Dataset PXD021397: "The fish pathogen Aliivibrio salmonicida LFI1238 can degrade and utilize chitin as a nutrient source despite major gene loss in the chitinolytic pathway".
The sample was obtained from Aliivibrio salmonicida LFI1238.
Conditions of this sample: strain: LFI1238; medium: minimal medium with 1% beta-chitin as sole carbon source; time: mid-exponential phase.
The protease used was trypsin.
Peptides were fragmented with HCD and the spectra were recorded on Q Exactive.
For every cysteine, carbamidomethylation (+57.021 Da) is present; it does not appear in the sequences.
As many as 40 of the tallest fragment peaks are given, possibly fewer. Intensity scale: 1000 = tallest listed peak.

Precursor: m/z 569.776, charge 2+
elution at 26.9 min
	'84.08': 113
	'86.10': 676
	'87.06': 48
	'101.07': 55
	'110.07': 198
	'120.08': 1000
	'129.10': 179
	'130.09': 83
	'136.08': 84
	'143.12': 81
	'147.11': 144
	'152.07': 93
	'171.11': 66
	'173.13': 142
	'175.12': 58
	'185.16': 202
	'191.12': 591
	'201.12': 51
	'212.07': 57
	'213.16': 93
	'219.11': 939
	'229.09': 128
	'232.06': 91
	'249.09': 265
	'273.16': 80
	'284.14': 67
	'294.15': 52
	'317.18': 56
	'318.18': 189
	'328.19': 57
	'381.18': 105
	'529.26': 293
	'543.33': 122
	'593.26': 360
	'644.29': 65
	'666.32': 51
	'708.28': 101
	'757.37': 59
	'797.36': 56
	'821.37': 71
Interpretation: FAVLDPDSM(ox)K
Estimated probability: 0.99
Formula: C50H79N11O17S
Calculated monoisotopic mass: 1137.5376 Da
Matched intensity: 77%
Taxon: Aliivibrio salmonicida
Measured neutral mass: 1137.537 Da
Fragment matches: {"y1": 147.11, "y2": 294.15, "y3": 381.18, "y5": 593.26, "y6": 708.28, "y7": 821.37, "b2": 219.11, "b3": 318.18, "y1-H2O": 129.10, "y1-NH3": 130.09, "y3-CH4SO": 317.18, "y5-CH4SO": 529.26, "y6-CH4SO": 644.29, "y7-CH4SO": 757.37, "a2": 191.12, "internal AV-CO": 143.12, "internal AV": 171.11, "internal VL-CO": 185.16, "internal VL": 213.16, "internal VLD": 328.19, "K-NH3 immonium": 84.08, "L/I immonium": 86.10, "F immonium": 120.08}